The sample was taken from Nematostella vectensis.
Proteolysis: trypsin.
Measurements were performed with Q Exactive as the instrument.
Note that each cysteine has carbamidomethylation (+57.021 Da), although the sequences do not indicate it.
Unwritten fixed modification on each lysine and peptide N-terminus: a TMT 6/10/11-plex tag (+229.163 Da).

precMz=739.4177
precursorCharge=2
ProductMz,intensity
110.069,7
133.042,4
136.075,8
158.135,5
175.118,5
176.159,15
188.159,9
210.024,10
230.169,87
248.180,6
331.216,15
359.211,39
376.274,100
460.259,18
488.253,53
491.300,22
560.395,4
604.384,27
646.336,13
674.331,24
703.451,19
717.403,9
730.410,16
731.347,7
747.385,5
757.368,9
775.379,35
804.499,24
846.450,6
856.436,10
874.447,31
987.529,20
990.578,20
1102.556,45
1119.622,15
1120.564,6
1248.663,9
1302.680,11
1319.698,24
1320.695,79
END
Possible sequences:
1) EEWTVLDK - 99%
Modifications: only the fixed ones
Elemental formula: C62[13C]8H110N12[15N]2O20
Monoisotopic mass: 1476.8230 Da
Cleavages seen: 7 of 7
Residues whose order the peaks leave open: none
Labelled peaks:
intact tag 230.169
a1 331.216
b1 359.211
y1 376.274
a2 460.259
b2 488.253
y2 491.300
y3 604.384
a3 646.336
b3 674.331
y4 703.451
precursor-18(2+) 730.410
a4 747.385
b4-18 757.368
b4 775.379
y5 804.499
a5 846.450
b5-18 856.436
b5 874.447
b6 987.529
y6 990.578
b7 1102.556
y7 1119.622